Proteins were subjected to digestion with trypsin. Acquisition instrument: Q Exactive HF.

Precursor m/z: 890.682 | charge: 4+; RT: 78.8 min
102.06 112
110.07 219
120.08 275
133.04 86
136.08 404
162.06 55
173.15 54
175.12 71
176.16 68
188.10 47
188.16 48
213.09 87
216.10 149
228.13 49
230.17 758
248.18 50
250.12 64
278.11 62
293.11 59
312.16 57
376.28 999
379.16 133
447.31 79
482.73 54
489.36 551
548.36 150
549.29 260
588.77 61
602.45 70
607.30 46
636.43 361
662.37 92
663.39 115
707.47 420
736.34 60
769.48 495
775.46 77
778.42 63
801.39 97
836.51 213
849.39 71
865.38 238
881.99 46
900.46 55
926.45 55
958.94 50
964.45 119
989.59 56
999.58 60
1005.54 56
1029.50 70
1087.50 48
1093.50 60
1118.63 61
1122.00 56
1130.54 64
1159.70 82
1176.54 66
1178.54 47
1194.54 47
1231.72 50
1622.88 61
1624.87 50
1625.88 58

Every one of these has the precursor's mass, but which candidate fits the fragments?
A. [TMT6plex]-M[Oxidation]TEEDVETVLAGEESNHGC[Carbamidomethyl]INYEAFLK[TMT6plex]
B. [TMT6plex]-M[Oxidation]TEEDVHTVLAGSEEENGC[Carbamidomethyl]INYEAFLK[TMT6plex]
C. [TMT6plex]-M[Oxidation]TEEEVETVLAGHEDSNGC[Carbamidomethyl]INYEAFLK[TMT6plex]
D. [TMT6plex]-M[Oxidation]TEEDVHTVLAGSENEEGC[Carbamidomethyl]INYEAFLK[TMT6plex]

[TMT6plex]-M[Oxidation]TEEEVETVLAGHEDSNGC[Carbamidomethyl]INYEAFLK[TMT6plex], candidate C.

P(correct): 0.99
What each peak is: imm E at 102.06; imm H at 110.07; imm F at 120.08; imm C(cam) at 133.04; imm Y at 136.08; int(IN) at 228.13; whole tag at 230.17; int(NY-CO) at 250.12; int(NY) at 278.11; int(YE) at 293.11; y1 at 376.28; y2 at 489.36; b3 at 607.30; y3 at 636.43; y4 at 707.47; b4 at 736.34; b5-CH4SO at 801.39; y5 at 836.51; b5 at 865.38; b6-CH4SO at 900.46; b6 at 964.45; y6 at 999.58; b7-CH4SO at 1029.50; b18++ at 1087.50; b7 at 1093.50; b8-CH4SO at 1130.54; b8-H2O at 1176.54; b8 at 1194.54
Apparently also in the isolation window: [TMT6plex]-FGDLLNIDDTAK[TMT6plex] (2+, m/z 890.50): y2 at 447.31; y3 at 548.36; b3 at 549.29; b4 at 662.37; y4 at 663.39; b5 at 775.46; y5 at 778.42; y7 at 1005.54; y8 at 1118.63